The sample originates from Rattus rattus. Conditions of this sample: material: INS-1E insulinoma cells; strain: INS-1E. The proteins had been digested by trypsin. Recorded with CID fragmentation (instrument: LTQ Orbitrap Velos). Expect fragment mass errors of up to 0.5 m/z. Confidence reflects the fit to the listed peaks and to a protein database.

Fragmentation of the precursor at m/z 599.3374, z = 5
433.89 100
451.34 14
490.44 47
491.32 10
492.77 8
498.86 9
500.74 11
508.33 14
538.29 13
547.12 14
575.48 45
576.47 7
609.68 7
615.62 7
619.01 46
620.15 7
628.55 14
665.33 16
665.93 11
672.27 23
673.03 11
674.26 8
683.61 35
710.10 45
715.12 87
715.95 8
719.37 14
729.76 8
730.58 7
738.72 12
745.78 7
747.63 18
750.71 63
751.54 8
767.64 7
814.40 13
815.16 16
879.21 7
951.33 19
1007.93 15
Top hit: (+304.21)-SVIDLRPEDVAQESGILGDRSK(+304.21), probability 0.99
Mods: an iTRAQ 8-plex tag on the N-terminus and an iTRAQ 8-plex tag on K22 | Chemical formula: C114[13C]14H218N36[15N]2O43 | Calculated mass: 2991.6450 Da | Precursor mass error: +1.9 ppm | Share of listed intensity explained: 69% | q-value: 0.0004 | Stretches of unproven order: S1-D4, L5-D9, G18-R20
What each peak is: y5^2+ 433.89, y1 451.34, y6^2+ 490.44, y11^3+ 498.86, y2 538.29, y7^2+ 547.12, y8^2+ 575.48, y9^2+ 619.01, b9^2+ 665.33, y10^2+ 683.61, b10^2+ 715.12, b4 719.37, y11^2+ 747.63, b11^2+ 750.71, b12^2+ or b5-18 814.40, b13^2+ 879.21, b15^2+ 951.33, b16^2+ 1007.93